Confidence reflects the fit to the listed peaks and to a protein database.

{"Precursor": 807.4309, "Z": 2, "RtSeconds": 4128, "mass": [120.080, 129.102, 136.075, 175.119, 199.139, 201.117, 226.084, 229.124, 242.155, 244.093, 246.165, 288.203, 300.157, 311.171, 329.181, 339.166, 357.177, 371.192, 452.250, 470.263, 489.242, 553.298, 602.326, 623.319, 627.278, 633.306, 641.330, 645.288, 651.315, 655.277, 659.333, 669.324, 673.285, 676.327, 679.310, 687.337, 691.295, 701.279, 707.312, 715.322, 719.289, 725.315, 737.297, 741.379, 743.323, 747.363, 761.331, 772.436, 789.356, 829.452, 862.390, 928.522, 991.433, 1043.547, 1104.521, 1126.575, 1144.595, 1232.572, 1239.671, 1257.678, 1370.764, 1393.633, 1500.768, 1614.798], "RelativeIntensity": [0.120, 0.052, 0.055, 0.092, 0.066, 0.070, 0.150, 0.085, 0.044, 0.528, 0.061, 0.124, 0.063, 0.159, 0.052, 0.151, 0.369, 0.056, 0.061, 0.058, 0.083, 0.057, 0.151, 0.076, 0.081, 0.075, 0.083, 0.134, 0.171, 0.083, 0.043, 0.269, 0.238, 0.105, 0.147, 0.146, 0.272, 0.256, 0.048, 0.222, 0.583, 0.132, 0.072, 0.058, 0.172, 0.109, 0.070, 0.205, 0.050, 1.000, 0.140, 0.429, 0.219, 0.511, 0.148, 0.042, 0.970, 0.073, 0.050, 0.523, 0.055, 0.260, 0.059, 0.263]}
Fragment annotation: 175.12 y(1); 489.24 y(4); 602.33 y(5); 772.44 y(7); 829.45 y(8); 928.52 y(9); 1043.55 y(10); 1144.60 y(11); 1257.68 y(12); 1370.76 y(13); 244.09 b(2); 357.18 b(3); 470.26 b(4); 226.08 b(2)-H2O; 339.17 b(3)-H2O; 452.25 b(4)-H2O; 553.30 b(5)-H2O; 329.18 a(3)
First choice: ENILTDVGGILNEAR
Probability: 0.99
Mass error: +3.2 ppm; Matched intensity: 48%; Observed mass: 1612.847 Da; Order not shown by the fragments: E1-N2, G9-I10, N12-A14
Probable second peptide in the scan: VEAALADAFSTLQIEDASADDLR (3+), giving 288.20 y(2); 300.16 b(3); 371.19 b(4); 676.33 y(6); 741.38 b(8); 747.36 y(7); 862.39 y(8); 991.43 y(9); 1104.52 y(10); 1232.57 y(11)

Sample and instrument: For digestion, trypsin was used.